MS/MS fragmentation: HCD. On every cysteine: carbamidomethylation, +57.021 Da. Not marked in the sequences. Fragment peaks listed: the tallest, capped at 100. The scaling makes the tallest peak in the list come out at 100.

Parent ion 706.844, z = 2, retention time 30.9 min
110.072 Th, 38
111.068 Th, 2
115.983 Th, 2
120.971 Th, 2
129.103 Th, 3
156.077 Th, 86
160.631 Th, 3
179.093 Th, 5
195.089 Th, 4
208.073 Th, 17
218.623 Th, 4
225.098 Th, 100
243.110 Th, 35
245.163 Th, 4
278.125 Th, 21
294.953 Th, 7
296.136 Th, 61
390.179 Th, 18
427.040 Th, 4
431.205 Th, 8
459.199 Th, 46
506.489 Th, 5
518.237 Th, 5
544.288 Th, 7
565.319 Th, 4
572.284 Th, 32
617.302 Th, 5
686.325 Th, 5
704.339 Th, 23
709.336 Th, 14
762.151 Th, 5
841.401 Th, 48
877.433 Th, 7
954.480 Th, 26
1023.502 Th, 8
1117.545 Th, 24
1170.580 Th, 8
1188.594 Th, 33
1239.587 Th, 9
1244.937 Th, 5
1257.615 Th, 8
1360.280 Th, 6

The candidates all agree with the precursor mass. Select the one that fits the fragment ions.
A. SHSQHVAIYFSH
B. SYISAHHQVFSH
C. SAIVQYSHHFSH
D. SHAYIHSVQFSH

D, that is, SHAYIHSVQFSH. In terms of matched b and y ions, the counts are 8 for A, 7 for B, 6 for C and 17 for D.

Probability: 0.99
Interpreted peaks: immonium H (110.072); y1 (156.077); b2 (225.098); y2 (243.110); b3-H2O (278.125); b3 (296.136); y3 (390.179); a4 (431.205); b4 (459.199); y4 (518.237); a5 (544.288); b5 (572.284); y5 (617.302); y6-H2O (686.325); y6 (704.339); b6 (709.336); y7 (841.401); b8-H2O (877.433); y8 (954.480); b9 (1023.502); y9 (1117.545); b10 (1170.580); b11-H2O (1239.587); b11 (1257.615)